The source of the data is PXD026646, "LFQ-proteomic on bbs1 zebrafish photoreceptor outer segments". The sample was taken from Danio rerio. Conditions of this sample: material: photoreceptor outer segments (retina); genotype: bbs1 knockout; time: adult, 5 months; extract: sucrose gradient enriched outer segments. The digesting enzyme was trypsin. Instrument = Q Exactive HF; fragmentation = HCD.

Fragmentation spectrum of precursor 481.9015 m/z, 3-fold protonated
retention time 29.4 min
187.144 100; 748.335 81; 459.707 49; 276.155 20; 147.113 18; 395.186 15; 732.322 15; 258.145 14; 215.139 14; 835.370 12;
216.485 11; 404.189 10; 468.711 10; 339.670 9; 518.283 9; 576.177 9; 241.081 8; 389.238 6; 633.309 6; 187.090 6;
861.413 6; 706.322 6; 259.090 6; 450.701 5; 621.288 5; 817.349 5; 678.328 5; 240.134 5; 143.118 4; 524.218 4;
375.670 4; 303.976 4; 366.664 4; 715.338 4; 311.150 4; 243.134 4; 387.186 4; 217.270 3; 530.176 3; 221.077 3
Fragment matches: 715.338 y6
Candidate: SGVKPEMPNAEER [60%]; else TRESSFRSESEK as its M+1 isotope [15%]
Another sequence also explains some of the peaks.
Observed mass: 1442.683 Da